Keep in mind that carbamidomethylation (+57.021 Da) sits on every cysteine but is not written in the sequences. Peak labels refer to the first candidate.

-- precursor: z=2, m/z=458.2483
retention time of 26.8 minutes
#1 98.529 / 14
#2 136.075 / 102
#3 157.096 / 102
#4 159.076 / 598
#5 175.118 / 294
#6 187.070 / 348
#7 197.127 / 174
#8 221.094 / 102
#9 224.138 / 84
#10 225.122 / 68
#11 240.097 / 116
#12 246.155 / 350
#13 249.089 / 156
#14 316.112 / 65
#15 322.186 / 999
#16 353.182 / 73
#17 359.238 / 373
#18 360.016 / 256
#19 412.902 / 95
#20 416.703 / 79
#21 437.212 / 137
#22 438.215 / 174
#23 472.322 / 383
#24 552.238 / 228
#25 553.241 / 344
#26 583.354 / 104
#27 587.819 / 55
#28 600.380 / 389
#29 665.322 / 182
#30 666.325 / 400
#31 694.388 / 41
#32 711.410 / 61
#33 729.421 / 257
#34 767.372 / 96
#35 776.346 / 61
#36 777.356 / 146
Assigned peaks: y1 +R (175.118) | y2 +A (246.155) | y3 +I (359.238) | y4 +L (472.322) | y5 +Q (600.380) | y6 +E (729.421) | b2 +DA (187.070) | b3 +E (316.112) | y5-NH3 (583.354) | y6-H2O (711.410) | a2 (159.076)
What it could be:
1. DAEQLIAR [0.98]
PTMs: none
Formula: C38H66N12O14
Monoisotopic mass: 914.4821 Da
Precursor error: -0.1 ppm
Intensity explained: 43%
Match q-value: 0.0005
Neutral mass: 914.482 Da
Order not shown by the fragments: D1-A2

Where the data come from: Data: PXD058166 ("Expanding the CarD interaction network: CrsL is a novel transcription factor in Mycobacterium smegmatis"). The sample was taken from Mycolicibacterium smegmatis. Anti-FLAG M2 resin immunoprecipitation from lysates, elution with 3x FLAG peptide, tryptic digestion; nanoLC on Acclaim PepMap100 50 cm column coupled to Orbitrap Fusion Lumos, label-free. Sample conditions: material: cells; genotype: CarD-FLAG; treatment: anhydrotetracycline induction; dose: 1 ng/mL anhydrotetracycline; time: stationary phase (24 h); medium: Middlebrook 7H9 with 0.2% glycerol and 0.05% Tween 80; extract: anti-FLAG immunoprecipitation eluate. Proteolysis: trypsin. The measurements used Orbitrap Fusion Lumos as the mass spectrometer and HCD for fragmentation.